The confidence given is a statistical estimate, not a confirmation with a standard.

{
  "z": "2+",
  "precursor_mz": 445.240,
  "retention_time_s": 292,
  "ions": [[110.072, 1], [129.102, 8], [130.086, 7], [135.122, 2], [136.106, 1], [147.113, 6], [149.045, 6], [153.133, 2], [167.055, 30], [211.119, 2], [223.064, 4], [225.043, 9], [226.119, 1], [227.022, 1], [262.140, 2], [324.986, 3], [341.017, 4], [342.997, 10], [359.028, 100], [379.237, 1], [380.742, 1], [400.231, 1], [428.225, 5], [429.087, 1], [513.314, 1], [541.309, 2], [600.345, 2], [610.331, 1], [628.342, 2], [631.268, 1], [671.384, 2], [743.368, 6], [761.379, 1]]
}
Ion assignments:
129.10  y1-H2O
130.09  y1-NH3
147.11  y1
211.12  b2-NH3
262.14  y2
400.23  a4
428.23  b4
513.31  a5
541.31  b5
600.35  a6
610.33  b6-H2O
628.34  b6
743.37  b7
Candidate peptides: {"ARAELSDK": "probable, 90%"}
Mods: none; Elemental formula: C36H64N12O14; Bonds covered: 4 of 7; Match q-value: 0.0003; Protein match: Myosin-11 (Myh11, O08638); Observed mass: 888.465 Da

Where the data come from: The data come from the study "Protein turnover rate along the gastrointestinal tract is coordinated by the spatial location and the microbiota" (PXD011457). The material is from Mus musculus. Conditions of this sample: treatment: germ-free. Digestion protease: trypsin. Fragmentation mode: HCD.